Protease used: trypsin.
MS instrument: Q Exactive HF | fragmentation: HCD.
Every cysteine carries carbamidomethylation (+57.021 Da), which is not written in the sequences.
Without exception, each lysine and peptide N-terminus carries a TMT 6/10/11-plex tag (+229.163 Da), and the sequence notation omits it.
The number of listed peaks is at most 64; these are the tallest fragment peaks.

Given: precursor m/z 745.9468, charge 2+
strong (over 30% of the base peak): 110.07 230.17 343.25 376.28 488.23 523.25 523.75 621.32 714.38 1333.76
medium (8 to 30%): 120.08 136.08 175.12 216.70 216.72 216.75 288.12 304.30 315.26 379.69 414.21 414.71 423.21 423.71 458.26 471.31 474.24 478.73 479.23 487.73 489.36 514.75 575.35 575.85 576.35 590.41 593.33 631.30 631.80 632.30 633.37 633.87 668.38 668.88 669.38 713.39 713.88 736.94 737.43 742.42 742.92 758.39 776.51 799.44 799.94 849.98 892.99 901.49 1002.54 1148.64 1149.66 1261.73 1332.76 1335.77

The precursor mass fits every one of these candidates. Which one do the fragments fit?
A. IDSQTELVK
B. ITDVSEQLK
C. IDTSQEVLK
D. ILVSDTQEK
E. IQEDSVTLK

Select E (IQEDSVTLK).

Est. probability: 0.99
Matched peaks: 230.17 cleaved tag, 315.26 a1, 343.25 b1, 376.28 y1, 471.31 b2, 489.36 y2, 590.41 y3, 736.94 prec-H2O(2+), 737.43 prec-NH3(2+), 776.51 y5, 901.49 b6, 1002.54 b7, 1148.64 y8